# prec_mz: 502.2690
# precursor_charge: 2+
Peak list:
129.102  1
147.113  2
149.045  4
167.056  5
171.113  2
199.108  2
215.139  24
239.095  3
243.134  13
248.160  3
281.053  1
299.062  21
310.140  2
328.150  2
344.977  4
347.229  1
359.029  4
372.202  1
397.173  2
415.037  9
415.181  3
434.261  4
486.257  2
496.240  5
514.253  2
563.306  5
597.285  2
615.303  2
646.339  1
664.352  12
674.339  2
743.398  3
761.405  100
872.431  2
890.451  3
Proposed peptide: IEPTESVTK (prob. 99%)
Modifications: none; Formula: C43H74N10O17; Calculated mass: 1002.5233 Da; Precursor error: +0.1 ppm; Precursor neutral mass: 1002.523 Da; Residues the ladder does not order: none
Fragment ions:
129.102: y1-H2O
147.113: y1
171.113: internal-PT-CO
199.108: internal-PT
215.139: a2
243.134: b2
248.160: y2
310.140: internal-EPT-H2O
328.150: internal-EPT
347.229: y3
372.202: y7-H2O^2+
415.181: internal-PTES
434.261: y4
514.253: internal-PTESV
563.306: y5
615.303: internal-PTESVT
646.339: y6-H2O
664.352: y6
743.398: y7-H2O
761.405: y7
872.431: y8-H2O
890.451: y8

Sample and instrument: The study covers Spodoptera frugiperda and Trichoplusia ni. Experimental condition: strain: High Five; material: cells; extract: tryptic peptides, high pH reversed-phase prefractionated; method: MaxQuant Andromeda peak list, HCD FTMS. Cleaved with trypsin. Fragments with a clear isotope pattern were recalculated as singly charged ions.